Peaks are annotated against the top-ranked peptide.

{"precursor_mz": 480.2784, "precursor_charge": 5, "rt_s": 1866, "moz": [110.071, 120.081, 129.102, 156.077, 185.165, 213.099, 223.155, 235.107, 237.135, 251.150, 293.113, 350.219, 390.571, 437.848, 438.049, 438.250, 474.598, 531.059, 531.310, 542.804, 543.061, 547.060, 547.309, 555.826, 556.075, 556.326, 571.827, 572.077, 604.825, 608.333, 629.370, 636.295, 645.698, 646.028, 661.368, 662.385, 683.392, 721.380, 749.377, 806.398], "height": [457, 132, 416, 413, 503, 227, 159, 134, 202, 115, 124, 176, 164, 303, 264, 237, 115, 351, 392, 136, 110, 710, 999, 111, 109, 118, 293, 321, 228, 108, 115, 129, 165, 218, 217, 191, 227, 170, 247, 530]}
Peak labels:
mz,ion
604.825,y10(2+)
661.368,y11(2+)
645.698,y16(3+)
683.392,y17(3+)
437.848,y18(5+)
350.219,b3
629.370,y11-CH4SO(2+)
185.165,a2
110.071,imm H
438.049,y18(5+) M+1
438.250,y18(5+) M+2
646.028,y16(3+) M+1
Top candidate: IVHIIEKDKITTRTLKARM[+15.9949]D
Estimated confidence: 0.60
Runners-up: none

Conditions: The study's record names Escherichia coli and Homo sapiens. Conditions of this sample: strain: A549; material: cells. No protease step here; the peptides were measured undigested. Note that the data were acquired on Orbitrap Exploris 480 with HCD fragmentation.